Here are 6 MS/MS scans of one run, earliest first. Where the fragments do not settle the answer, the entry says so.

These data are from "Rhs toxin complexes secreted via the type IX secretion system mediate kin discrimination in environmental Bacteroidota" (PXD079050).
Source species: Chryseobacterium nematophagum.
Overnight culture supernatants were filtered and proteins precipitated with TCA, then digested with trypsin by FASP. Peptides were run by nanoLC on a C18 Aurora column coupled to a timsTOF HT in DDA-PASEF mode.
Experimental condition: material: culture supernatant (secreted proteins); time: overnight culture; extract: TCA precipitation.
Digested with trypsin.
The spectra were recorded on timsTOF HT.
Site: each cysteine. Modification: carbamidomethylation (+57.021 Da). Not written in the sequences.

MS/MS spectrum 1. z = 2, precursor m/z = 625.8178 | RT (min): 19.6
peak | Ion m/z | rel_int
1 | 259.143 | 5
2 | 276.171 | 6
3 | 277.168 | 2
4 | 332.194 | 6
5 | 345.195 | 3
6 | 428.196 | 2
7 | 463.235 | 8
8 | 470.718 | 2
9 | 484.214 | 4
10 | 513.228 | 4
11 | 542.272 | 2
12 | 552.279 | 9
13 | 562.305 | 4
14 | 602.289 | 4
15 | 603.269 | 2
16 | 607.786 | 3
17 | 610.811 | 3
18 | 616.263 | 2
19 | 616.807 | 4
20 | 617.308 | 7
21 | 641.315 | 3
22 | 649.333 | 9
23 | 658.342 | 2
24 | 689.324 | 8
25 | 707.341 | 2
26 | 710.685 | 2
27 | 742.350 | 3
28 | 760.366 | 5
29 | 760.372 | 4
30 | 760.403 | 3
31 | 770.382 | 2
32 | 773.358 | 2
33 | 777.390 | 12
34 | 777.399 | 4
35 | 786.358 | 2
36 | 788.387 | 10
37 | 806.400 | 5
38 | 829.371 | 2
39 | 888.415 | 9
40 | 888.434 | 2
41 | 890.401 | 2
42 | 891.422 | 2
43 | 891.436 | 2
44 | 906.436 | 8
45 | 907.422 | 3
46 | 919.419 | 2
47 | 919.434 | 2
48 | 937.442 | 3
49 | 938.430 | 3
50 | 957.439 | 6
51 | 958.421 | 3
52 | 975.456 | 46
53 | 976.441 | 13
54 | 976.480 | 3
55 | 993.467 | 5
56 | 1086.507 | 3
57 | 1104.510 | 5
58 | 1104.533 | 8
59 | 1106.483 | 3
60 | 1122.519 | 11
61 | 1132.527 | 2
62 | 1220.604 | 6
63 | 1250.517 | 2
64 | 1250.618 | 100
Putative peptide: FKS(-18.01)EQSVMGQK
How sure: very likely
Not ruled out: FKSE(-18.01)QSVMGQK, long shot
The doubt is over which residue is modified.
Fragment ions (best match): b2-NH3 259.143 | b2 276.171 | y3 332.194 | b3 345.195 | y4 463.235 | y10²⁺ 552.279 | y5 562.305 | b5 602.289 | prec-H2O²⁺ 616.807 | prec-NH3²⁺ 617.308 | y6 649.333 | b6 689.324 | y7-NH3 760.366 | a7 760.403 | b7-H2O 770.382 | y7 777.390 | b7 788.387 | y8-H2O 888.415 | a8 891.436 | y8 906.436 | b8 919.434 | y9-H2O 957.439 | y9-NH3 958.421 | y9 975.456 | b9 976.441 | b10-H2O 1086.507 | b10 1104.510 | prec 1250.618

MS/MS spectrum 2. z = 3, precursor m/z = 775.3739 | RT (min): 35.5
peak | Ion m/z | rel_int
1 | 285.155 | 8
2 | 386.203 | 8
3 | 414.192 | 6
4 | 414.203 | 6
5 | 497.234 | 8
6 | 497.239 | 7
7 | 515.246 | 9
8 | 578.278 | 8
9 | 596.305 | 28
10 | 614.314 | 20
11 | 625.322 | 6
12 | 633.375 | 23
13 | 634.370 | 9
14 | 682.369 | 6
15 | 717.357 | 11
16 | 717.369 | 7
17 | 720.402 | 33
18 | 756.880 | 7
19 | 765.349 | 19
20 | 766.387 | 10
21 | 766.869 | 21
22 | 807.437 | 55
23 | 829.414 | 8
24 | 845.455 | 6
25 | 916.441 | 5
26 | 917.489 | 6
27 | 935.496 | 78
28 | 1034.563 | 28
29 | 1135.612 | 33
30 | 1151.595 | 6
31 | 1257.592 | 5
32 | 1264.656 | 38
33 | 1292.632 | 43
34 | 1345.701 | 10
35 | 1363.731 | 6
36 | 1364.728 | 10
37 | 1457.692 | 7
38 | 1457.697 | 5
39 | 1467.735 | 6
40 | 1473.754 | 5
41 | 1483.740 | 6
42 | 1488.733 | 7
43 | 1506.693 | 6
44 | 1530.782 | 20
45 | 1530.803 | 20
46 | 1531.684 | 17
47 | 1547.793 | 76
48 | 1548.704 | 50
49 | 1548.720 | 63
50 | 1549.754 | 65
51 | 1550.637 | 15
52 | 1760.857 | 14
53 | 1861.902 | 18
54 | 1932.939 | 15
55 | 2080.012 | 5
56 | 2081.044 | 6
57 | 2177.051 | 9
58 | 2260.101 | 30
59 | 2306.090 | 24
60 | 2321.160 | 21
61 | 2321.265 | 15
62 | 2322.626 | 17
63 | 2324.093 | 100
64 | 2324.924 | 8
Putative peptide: M(+15.99)PFATEDQ(+0.98)EIGSGVKPVMQSR
How sure: long shot
Not ruled out: M(+15.99)PFATEDQEIGSGVKPVMQSR via the M+1 peak, long shot
A deamidated peptide is hard to tell from a heavier isotope of the unmodified one.
Fragment ions (best match): y6 717.369 | y16 1760.857 | y17 1861.902 | y18 1932.939 | y19 2080.012 | y20 2177.051 | prec 2324.093

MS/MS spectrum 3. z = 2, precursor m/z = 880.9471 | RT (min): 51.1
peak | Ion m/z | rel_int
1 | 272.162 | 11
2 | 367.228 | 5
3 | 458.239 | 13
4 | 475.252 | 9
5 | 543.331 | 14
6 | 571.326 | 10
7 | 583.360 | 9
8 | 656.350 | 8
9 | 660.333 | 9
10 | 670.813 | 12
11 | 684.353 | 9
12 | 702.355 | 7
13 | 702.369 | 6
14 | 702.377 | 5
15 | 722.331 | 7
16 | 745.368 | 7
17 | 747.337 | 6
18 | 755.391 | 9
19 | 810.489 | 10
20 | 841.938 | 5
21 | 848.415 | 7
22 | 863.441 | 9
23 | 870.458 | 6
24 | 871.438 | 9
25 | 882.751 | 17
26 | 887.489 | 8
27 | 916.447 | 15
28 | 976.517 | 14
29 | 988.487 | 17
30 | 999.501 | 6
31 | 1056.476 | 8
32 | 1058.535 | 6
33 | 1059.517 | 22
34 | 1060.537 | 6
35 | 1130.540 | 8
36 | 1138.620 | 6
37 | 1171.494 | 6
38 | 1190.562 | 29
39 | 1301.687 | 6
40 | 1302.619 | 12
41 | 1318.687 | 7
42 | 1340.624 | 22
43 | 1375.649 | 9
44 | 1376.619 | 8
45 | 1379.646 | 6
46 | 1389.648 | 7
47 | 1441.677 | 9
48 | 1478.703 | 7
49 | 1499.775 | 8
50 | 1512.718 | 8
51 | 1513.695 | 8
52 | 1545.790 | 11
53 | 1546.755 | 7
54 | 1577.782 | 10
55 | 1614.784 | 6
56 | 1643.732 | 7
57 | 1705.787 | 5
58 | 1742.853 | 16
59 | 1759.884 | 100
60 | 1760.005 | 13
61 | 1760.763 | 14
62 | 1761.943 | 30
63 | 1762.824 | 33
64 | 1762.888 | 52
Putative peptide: IGTLWMAAQQWQQ(+0.98)AK
How sure: toss-up
Not ruled out: IGTLWMAAQQWQ(+0.98)QAK, toss-up
The doubt is over which residue is modified.
Fragment ions (best match): b3 272.162 | b4-H2O 367.228 | y4 475.252 | a5 543.331 | b5 571.326 | b6-H2O 684.353 | b6 702.369 | y12²⁺ 745.368 | b7-H2O 755.391 | y8 988.487 | y9 1059.517 | y10 1190.562 | y11 1376.619 | b14 1614.784

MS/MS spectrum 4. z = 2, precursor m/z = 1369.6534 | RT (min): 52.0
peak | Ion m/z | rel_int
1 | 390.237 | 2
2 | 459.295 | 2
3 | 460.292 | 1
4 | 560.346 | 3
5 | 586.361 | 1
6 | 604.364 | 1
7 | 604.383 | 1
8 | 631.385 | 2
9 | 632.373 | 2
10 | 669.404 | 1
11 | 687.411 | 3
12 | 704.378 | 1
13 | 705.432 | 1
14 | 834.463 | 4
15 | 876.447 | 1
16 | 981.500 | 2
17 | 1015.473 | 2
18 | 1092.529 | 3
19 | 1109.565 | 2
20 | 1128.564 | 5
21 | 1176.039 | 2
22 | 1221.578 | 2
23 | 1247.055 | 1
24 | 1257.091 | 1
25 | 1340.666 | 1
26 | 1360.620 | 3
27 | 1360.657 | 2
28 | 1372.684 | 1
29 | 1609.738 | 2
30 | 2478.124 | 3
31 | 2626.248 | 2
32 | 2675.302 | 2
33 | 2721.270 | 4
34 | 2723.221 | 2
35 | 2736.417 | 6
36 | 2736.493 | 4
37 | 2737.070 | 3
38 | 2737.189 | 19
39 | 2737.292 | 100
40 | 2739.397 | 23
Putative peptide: ILYITTEM(+15.99)FPYQEDTNMATVVNK via the M+1 peak
How sure: likely
Not ruled out: ILYITTEM(+15.99)FPYQ(+0.98)EDTNMATVVNK, long shot
A deamidated peptide is hard to tell from a heavier isotope of the unmodified one.
Protein's organism: Chryseobacterium nematophagum
Fragment ions (best match): b3 390.237 | y4 459.295 | y5 560.346 | b5-H2O 586.361 | b5 604.364 | y6 631.385 | b6-H2O 687.411 | b7 834.463 | y8 876.447 | b8 981.500 | y10 1092.529 | b9 1128.564 | y11 1221.578 | y21-H2O²⁺ 1247.055 | prec-NH3²⁺ 1360.657 | y14 1609.738 | prec 2737.292

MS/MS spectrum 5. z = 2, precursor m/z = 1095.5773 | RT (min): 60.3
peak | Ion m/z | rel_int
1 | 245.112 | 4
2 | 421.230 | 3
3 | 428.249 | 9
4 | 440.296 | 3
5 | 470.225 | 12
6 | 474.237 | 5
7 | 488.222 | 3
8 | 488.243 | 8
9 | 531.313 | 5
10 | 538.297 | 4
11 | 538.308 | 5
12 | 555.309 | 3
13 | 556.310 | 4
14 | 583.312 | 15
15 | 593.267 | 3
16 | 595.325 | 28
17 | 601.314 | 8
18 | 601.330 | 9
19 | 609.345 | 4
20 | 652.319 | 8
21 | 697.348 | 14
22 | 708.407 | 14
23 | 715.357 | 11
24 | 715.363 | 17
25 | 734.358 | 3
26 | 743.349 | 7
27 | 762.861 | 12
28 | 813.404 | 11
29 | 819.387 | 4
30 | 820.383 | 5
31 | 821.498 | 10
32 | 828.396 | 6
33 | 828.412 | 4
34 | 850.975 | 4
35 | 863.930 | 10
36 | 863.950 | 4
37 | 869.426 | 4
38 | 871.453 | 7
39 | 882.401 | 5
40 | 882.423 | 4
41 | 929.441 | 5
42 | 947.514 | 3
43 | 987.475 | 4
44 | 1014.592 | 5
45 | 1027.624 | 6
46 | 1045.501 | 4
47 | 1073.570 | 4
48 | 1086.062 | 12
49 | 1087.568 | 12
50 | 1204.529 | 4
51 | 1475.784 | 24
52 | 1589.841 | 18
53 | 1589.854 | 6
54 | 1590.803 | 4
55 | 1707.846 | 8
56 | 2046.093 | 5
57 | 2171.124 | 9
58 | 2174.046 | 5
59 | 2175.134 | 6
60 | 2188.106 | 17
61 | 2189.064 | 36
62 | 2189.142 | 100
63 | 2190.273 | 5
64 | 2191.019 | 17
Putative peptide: GSLTQ(+0.98)INPNNTDLIIGPFFK
How sure: very likely
Protein's organism: Chryseobacterium nematophagum
Fragment ions: b5-H2O 470.225 | b5 488.243 | y4 538.308 | b6-H2O 583.312 | y5 595.325 | b6 601.314 | b7-H2O 697.348 | y6 708.407 | b7 715.363 | y7 821.498 | y13 1475.784 | y14 1589.841 | y18 2046.093

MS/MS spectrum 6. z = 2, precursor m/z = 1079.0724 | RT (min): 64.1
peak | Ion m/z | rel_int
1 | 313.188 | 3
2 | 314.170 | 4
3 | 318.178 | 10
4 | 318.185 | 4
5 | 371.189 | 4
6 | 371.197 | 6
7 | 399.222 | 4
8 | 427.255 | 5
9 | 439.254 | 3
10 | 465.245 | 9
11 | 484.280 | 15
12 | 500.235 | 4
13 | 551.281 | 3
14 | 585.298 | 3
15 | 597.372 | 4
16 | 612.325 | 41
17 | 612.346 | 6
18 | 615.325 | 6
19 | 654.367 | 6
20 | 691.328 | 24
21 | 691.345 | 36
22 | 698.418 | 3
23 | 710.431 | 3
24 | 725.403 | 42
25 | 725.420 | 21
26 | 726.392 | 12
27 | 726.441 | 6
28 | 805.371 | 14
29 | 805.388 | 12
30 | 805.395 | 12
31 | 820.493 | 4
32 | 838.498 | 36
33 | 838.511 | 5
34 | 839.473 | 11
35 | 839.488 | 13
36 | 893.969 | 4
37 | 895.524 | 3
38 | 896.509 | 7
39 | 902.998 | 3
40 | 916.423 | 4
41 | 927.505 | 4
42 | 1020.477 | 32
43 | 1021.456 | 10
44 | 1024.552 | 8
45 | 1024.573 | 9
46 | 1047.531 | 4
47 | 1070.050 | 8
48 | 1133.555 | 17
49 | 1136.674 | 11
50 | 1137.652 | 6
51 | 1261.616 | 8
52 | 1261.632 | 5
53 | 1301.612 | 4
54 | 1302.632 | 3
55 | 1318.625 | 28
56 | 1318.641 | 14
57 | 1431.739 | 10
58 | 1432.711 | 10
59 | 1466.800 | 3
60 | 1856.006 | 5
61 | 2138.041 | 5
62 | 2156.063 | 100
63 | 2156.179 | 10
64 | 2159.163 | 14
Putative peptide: DAIALQILGQISQNPEFNGK via the M+1 peak
How sure: long shot
Not ruled out: DAIALQ(+0.98)ILGQISQNPEFNGK, long shot
A deamidated peptide is hard to tell from a heavier isotope of the unmodified one.
Fragment ions (best match): internal-ALQ 313.188 | y3 318.178 | b4 371.189 | y4 465.245 | b5 484.280 | b6 612.325 | y6 691.345 | b7 725.420 | y7 805.388 | b8-H2O 820.493 | b8 838.498 | b9 895.524 | y8-NH3 916.423 | y9 1020.477 | prec-NH3²⁺ 1070.050 | y10 1133.555 | b11 1136.674 | y11 1261.616 | y12-NH3 1301.612 | y12 1318.641 | y13 1431.739